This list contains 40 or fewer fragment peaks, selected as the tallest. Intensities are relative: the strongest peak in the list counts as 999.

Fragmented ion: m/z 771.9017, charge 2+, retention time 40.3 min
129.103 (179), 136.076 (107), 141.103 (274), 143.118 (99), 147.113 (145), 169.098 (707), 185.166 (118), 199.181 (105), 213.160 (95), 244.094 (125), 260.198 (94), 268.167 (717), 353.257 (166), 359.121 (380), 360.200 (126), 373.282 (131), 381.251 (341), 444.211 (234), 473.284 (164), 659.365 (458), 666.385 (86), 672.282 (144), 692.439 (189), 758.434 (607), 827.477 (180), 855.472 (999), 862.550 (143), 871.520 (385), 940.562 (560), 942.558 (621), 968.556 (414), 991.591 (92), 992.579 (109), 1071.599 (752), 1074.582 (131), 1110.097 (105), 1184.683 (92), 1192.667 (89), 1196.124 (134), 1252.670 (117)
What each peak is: b3 244.094, b4 359.121, y3 360.200, y4 473.284, y5 659.365, b7 672.282, y6 758.434, y7 871.520, y8 942.558, y9 1071.599, y10 1184.683
Candidates, best first:
- AGDDIEAIVWLQGR: high
Chemical formula: C68H107N19O22; Precursor error: +3.3 ppm; Intensity explained: 36%; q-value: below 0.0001; Protein: Uncharacterized protein (DVU_0501, Q72ER8); Location: 257-270; Protein's organism: Nitratidesulfovibrio vulgaris; Observed mass: 1541.789 Da; Order not fixed by the main ion series: A1-D3, Q12-R14
Looks chimeric with: AREILSAGGIPAVIIGDAPGIKDKDAMAEEGLGYVLIK/5 at m/z 771.03, with y1 147.113, y2 260.198, y3 373.282, y6 692.439, b9 855.472, b10 968.556, y9 991.591

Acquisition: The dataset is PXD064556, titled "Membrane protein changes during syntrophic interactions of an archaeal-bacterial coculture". Species in the dataset: Nitratidesulfovibrio vulgaris str. Hildenborough and Methanococcus maripaludis S2. Proteolytic enzyme: trypsin. Note that the data were acquired on Orbitrap Exploris 480 with HCD fragmentation.